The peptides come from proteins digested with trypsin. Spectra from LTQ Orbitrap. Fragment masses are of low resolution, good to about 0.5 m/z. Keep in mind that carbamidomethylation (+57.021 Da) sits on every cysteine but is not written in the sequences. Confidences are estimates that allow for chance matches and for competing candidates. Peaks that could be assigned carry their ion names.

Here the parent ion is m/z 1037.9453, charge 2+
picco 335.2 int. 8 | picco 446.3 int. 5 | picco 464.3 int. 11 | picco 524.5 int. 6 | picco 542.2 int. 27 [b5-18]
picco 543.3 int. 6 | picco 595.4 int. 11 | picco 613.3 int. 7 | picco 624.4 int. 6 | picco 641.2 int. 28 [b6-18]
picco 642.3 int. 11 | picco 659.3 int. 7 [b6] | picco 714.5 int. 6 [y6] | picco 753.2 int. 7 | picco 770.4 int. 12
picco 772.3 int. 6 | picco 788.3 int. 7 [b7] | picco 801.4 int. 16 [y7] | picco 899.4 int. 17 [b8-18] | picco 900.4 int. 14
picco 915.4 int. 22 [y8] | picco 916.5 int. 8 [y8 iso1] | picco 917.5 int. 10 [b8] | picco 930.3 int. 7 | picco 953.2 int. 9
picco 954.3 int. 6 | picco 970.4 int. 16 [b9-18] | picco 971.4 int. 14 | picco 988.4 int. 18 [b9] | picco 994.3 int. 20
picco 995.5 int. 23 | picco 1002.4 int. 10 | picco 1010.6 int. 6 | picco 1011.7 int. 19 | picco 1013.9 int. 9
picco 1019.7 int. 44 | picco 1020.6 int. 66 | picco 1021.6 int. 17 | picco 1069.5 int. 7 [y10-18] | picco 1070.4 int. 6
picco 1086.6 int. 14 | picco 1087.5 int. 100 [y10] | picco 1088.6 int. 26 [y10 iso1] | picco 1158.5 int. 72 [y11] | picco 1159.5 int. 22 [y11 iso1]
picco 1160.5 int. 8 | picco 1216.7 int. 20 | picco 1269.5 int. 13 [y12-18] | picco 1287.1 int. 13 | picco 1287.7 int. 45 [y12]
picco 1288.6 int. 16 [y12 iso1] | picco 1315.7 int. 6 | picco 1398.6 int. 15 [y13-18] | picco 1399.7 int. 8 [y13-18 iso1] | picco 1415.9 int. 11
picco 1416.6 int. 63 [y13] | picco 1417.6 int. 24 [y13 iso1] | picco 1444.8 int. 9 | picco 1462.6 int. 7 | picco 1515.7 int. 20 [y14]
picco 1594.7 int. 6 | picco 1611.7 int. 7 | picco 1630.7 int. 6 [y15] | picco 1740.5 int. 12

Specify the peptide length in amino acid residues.
Peptide length = 19 residues.

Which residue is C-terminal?
K = lysine.

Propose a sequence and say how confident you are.
ESNNDVEEAGDNSLMESTK[Label:13C(6)] (confidence 99%)

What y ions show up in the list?
y6, y7, y8, y10, y11, y12, y13, y14 and y15.

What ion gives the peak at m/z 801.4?
m/z 801.4 is due to y7, that is, the last 7 residues (SLMESTK), charge 1+.